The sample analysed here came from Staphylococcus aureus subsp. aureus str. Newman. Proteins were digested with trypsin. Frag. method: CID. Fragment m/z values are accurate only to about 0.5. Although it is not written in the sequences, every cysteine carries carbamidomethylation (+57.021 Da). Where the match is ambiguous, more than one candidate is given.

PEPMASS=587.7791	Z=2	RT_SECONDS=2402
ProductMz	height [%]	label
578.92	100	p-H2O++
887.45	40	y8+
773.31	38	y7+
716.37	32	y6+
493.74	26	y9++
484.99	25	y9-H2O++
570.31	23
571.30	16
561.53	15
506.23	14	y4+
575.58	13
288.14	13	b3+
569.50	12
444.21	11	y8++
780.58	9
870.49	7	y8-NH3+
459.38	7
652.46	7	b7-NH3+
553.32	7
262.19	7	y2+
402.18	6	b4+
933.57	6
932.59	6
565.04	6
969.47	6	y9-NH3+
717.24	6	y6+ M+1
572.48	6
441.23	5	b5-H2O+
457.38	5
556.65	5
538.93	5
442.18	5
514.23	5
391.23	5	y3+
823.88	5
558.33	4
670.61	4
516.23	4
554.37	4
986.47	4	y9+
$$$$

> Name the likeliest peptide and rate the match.
GMVNGPIDESR (confidence 99%)

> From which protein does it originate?
Urease subunit beta (ureB, A6QJC9), residues 95 to 105.

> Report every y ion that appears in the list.
y2, y3, y4, y6, y7, y8 and y9.

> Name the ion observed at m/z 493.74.
At m/z 493.74: y9++, corresponding to the last 9 residues (VNGPIDESR), charge 2+.

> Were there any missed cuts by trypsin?
Missed cleavages: none.